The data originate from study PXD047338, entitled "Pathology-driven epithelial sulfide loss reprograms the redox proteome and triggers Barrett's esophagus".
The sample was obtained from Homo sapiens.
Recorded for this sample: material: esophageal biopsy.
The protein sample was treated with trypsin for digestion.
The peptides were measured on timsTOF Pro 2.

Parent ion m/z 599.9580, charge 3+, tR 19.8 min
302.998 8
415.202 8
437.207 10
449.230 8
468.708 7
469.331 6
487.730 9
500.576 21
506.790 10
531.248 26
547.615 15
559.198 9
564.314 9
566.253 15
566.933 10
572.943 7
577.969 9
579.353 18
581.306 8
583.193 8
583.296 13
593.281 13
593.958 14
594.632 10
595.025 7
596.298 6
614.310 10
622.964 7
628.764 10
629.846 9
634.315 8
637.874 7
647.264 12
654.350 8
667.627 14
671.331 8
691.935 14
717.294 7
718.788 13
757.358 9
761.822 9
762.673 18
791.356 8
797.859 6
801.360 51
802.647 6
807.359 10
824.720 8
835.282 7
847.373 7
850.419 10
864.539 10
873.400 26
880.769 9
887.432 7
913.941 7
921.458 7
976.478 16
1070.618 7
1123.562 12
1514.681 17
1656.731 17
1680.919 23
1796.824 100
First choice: VPSEGPKETPSSAN[+0.9840]GPSR (low, 40%); alternatively something else (low, 60%)
Measured neutral mass: 1796.852 Da
Peak identities:
437.207: y9++
487.730: y10++
531.248: y5+
566.933: y17+++
593.958: prec-H2O+++
634.315: b13++
801.360: y16++
873.400: y9+
1514.681: y15+